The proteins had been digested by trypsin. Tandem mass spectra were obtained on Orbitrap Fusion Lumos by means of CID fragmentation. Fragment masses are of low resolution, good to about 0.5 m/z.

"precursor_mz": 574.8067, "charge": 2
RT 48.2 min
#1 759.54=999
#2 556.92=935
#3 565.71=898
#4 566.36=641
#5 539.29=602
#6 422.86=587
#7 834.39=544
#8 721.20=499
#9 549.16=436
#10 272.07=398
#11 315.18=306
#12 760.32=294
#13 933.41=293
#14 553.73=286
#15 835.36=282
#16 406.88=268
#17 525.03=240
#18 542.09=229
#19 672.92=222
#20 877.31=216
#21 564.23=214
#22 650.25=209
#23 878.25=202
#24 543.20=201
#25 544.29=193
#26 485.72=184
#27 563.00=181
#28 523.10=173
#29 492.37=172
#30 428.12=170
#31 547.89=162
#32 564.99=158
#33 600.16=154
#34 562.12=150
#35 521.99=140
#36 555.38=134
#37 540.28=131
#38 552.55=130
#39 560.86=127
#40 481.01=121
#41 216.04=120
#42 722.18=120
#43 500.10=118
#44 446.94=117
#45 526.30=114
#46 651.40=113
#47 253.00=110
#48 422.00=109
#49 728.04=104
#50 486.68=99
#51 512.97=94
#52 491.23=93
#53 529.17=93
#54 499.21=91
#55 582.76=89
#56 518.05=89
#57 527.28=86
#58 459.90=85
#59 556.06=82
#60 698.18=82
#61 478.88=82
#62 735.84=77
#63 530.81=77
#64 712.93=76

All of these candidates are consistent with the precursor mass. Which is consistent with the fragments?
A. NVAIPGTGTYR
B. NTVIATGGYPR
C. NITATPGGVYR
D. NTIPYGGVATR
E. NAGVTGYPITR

Final answer: B, NTVIATGGYPR. Matched b and y ions per candidate: 2 for A, 14 for B, 1 for C, 3 for D and 4 for E.

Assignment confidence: 0.99
Annotated peaks: [(216.04, "b2"), (272.07, "y2"), (315.18, "b3"), (428.12, "b4"), (499.21, "b5"), (549.16, "y5"), (565.71, "p-H2O++"), (600.16, "b6"), (650.25, "y6"), (651.40, "y6 M+1"), (721.20, "y7"), (722.18, "y7 M+1"), (834.39, "y8"), (835.36, "y8 M+1"), (877.31, "b9"), (933.41, "y9")]